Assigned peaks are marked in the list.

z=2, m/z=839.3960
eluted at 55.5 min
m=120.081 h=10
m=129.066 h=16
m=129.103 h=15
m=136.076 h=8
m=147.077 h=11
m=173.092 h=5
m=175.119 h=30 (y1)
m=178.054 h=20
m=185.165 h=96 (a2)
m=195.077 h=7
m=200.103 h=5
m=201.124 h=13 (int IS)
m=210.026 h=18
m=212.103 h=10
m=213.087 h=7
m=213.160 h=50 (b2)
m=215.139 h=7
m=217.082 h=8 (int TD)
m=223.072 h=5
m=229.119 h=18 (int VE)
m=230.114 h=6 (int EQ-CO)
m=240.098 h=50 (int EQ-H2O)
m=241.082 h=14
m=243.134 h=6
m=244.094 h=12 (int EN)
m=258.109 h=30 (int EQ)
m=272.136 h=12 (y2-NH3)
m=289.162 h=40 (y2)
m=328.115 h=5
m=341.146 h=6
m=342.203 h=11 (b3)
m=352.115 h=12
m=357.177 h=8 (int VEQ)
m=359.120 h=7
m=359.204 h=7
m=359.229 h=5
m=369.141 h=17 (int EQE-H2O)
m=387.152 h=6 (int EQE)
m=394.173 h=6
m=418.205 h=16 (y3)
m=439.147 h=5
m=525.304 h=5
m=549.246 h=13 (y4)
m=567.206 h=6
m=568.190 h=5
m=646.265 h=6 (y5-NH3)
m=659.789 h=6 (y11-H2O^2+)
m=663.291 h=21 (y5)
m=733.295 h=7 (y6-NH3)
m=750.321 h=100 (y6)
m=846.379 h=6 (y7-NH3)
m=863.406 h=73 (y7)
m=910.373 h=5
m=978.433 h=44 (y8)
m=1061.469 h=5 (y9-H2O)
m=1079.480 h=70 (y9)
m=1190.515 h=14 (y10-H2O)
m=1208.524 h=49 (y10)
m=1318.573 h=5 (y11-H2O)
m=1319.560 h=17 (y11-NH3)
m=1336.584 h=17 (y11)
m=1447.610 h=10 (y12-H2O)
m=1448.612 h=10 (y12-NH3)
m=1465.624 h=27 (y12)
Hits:
1) IVEQETDISNMENR (0.99)
Error: +5.9 ppm; Cleavages seen: 12 of 13

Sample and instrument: The protein sample was treated with trypsin for digestion. These are HCD spectra acquired on Q Exactive.